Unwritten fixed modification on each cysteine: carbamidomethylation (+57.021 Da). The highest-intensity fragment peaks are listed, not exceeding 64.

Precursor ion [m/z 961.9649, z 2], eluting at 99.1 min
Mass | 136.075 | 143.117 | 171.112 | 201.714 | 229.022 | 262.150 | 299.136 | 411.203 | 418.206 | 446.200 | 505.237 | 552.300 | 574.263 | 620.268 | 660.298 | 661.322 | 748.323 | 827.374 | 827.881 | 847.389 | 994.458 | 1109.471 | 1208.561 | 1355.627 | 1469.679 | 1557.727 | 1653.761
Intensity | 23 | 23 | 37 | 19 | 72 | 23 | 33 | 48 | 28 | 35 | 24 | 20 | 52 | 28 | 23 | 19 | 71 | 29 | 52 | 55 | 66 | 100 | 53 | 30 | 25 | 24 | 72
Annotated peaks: y2+ +SR = 262.15, y4+ +NE = 505.24, y5+ +D = 620.27, y6+ +Q = 748.32, y7+ +V = 847.39, y8+ +F = 994.46, y9+ +D = 1109.47, y10+ +V = 1208.56, y11+ +F = 1355.63, y12+ +N = 1469.68, y14+ +PS = 1653.76, y14++ = 827.37, b2+ +GL = 171.11, a2+ = 143.12, int PSN = 299.14, int PSNFVD = 660.30, y14++ 13C = 827.88
Match: GLVPSNFVDFVQDNESR
Certainty: firm, 99%
PTMs: none
Molecular formula: C84H127N23O29
Error: -0.9 ppm
Share of listed intensity explained: 69%
Bonds covered: 12 of 16
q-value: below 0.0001
Protein match: RIMS-binding protein 2 (RIMBP2, O15034)
Position in protein: 222-238
Species: Homo sapiens
Measured neutral mass: 1921.915 Da
Stretches of unproven order: G1-L2, P4-S5, N14-E15, S16-R17

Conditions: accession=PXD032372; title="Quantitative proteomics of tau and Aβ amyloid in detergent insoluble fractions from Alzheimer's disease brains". The sample was obtained from Homo sapiens. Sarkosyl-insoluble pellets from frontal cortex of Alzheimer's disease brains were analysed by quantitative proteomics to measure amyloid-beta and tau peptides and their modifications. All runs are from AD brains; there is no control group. Protein cleavage by trypsin. Setup: Orbitrap Eclipse, HCD.